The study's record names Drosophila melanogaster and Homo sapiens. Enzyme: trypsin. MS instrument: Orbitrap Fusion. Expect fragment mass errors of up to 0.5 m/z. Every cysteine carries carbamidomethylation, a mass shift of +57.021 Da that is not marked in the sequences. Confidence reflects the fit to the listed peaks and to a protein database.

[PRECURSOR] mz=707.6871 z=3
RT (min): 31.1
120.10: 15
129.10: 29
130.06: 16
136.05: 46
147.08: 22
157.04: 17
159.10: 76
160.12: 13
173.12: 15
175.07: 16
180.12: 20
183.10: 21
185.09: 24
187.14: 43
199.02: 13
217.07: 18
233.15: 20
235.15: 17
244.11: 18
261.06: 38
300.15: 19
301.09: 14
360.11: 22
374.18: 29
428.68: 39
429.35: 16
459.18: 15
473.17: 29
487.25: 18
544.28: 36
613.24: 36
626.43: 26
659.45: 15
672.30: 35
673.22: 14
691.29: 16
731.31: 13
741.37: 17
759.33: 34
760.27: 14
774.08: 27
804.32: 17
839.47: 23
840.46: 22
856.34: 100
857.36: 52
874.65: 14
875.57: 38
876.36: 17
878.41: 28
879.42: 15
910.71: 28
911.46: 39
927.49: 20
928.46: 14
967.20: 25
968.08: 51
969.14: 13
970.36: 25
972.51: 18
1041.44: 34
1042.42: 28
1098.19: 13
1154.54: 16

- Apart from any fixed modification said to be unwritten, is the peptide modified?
  Yes, list oxidation on M2 and oxidation on M5.

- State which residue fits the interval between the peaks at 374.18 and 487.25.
  The difference is 113.07, which corresponds to leucine or isoleucine (L/I), residue mass 113.08.

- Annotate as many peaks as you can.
  175.07 (y1 +R), 360.11 (y3 +AN), 473.17 (y4 +L), 544.28 (y5 +A), 672.30 (y6 +Q), 759.33 (y7 +S), 856.34 (y8 +P), 428.68 (y8++), 970.36 (y9 +N), 659.45 (y12++ +SEM), 874.65 (y16++), 261.06 (b2 +LM(+15.99)), 374.18 (b3 +L), 487.25 (b4 +L), 691.29 (b6 +M(+15.99)G), 804.32 (b7 +L), 157.04 (y1-H2O), 741.37 (y7-H2O), 233.15 (a2), 459.18 (a4), 760.27 (y7 isotope), 857.36 (y8 isotope)

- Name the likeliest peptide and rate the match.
  LM(+15.99)LLM(+15.99)GLSEMNPSQALANR
Confidence: high, 95%
Could also be: none in contention

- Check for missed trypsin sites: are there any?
  It has none.

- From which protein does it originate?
  Integrator complex subunit 2 (IntS2, Q9VX31, Drosophila melanogaster), residues 230 to 248.

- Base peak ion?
  The peak at m/z 856.34 comes from y8, that is, the last 8 residues (PSQALANR), charge 1+.